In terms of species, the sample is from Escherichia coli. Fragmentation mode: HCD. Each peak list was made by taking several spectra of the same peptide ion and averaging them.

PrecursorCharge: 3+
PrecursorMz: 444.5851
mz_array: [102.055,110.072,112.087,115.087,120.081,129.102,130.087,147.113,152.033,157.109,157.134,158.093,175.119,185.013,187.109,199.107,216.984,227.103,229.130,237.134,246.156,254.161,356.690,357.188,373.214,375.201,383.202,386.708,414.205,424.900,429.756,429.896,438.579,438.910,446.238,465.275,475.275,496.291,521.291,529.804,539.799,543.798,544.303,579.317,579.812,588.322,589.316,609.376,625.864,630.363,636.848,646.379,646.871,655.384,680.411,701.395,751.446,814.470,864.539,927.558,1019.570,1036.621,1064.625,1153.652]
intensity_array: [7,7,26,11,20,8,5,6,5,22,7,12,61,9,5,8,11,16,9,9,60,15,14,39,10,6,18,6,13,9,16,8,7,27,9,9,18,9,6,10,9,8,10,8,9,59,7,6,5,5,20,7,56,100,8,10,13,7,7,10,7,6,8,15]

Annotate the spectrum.
175.12 y1 +R; 246.16 y2 +A; 375.20 y3 +E; 446.24 y4 +A; 630.36 y6 +AI; 701.40 y7 +A; 814.47 y8 +I; 927.56 y9 +I; 539.80 y10^2 +E[Cation:Na]; 588.32 y11^2 +P; 254.16 b2 +RP; 543.80 b10^2; 579.32 b11^2 +A; 157.11 y1-H2O; 158.09 y1-NH3; 229.13 y2-NH3; 357.19 y3-H2O; 579.81 y11-NH3^2; 237.13 b2-NH3; 438.58 p-H2O^3; 438.91 p-NH3^3; 102.06 immonium E; 112.09 immonium R-NH3; 544.30 b10^2 isotope

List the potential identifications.
RPEIIAAIAEAR with a sodium ion in place of a proton (+21.982 Da); the site is not settled (confidence 0.99)

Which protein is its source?
Transcription elongation factor GreA (greA, P0A6W5), residues 26 to 37.